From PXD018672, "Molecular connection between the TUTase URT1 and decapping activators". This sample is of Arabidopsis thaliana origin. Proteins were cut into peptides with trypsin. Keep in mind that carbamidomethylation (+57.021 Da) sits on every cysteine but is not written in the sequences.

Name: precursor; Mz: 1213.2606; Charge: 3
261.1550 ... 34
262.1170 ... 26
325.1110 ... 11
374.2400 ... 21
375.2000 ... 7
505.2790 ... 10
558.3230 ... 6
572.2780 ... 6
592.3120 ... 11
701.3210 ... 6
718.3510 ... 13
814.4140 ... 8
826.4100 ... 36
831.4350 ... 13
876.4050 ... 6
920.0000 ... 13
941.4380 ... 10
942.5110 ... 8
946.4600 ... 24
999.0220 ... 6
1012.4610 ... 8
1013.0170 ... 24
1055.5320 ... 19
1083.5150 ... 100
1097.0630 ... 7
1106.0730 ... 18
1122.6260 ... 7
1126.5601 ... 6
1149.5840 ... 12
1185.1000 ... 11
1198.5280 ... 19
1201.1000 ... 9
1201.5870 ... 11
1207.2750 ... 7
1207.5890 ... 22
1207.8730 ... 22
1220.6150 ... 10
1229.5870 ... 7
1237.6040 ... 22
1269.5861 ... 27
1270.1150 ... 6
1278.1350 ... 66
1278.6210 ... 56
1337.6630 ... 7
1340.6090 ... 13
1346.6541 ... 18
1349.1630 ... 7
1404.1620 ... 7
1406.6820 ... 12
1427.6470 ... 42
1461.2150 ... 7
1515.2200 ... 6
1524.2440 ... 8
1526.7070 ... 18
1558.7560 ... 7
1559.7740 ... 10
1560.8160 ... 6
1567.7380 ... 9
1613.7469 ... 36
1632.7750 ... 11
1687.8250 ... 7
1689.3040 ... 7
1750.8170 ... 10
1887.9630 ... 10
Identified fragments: 261.16 y2, 374.24 y3, 505.28 y4, 592.31 y5, 826.41 y7, 941.44 y8, 1012.46 y9, 1198.53 y11, 1269.59 y12, 1340.61 y13, 1427.65 y14, 1526.71 y15, 1613.75 y16, 1750.82 y17, 1201.10 y24^2, 1229.59 y25^2, 1346.65 y27^2, 1404.16 y28^2, 262.12 b2, 375.20 b3, 718.35 b6, 831.44 b7, 946.46 b8, 1083.52 b9, 1237.60 b11, 1559.77 b14, 1687.83 b16, 1887.96 b18, 1013.02 b19^2, 1106.07 b21^2, 1149.58 b22^2, 1185.10 b23^2, 1220.62 b24^2, 1278.14 b25^2, 1349.16 b27^2, 1406.68 b28^2, 1632.78 b32^2, 1689.30 b33^2, 1337.66 y27-18^2, 572.28 b5-18, 701.32 b6-17, 814.41 b7-17, 1097.06 b21-18^2, 1515.22 b30-17^2, 1558.76 b31-17^2, 1207.28 parent-18^3, 1207.59 parent-17^3
Top candidate: FNLSQQIDHPGPPKGASLHSVSAADAADSFSMLNK [confident]
Chemical formula: C158H245N45O52S; Error: -0.9 ppm; Matched intensity: 80%